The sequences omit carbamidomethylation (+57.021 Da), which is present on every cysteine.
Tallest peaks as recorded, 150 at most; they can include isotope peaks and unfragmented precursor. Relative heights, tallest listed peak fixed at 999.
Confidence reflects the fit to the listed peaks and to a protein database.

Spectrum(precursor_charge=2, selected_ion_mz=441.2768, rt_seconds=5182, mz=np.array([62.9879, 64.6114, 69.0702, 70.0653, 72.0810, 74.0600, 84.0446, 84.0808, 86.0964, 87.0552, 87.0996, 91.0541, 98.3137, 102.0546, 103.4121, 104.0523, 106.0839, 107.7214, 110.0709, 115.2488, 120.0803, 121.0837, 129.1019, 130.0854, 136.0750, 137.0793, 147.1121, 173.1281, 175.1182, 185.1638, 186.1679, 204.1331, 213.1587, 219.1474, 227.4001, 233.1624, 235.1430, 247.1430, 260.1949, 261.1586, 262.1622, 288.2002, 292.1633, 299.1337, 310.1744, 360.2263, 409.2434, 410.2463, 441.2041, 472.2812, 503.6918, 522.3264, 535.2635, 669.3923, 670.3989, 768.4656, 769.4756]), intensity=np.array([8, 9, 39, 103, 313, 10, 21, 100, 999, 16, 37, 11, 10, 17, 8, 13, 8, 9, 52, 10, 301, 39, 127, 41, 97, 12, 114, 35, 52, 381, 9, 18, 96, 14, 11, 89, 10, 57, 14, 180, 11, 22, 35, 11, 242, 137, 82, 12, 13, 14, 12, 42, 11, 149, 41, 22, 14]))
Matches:
* IVFLVYK (99%)
Explained intensity: 87% | Bonds covered: 6 of 6 | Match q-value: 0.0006 | Neutral mass: 880.539 Da
Assigned peaks:
ion	m/z
Imm-L/I	86.0964
a2	185.1638
Imm-V	72.0810
Imm-F	120.0803
y2	310.1744
internal FL	261.1586
y5	669.3923
b3	360.2263
y1-H2O	129.1019
y1	147.1121
Imm-K-NH3	84.0808
Imm-Y	136.0750
b2	213.1587
internal FL-CO	233.1624
y3	409.2434
internal VF	247.1430
y4	522.3264
y1-NH3	130.0854
y5 M+1	670.3989
Imm-F M+1	121.0837
Imm-L/I M+1	87.0996
y2-H2O	292.1633
y6	768.4656
y6 M+1	769.4756
internal VF-CO	219.1474
Imm-Y M+1	137.0793
y3 M+1	410.2463
internal FL M+1	262.1622
a2 M+1	186.1679

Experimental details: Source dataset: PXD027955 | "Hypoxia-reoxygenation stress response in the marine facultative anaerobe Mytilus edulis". The sample material stems from Mytilus edulis. Conditions of this sample: material: digestive gland mitochondria; extract: phosphoprotein enrichment; treatment: hypoxia-reoxygenation (10 min anoxia, 15 min reoxygenation). The digest was prepared with trypsin. Mass spectrometer: Q Exactive.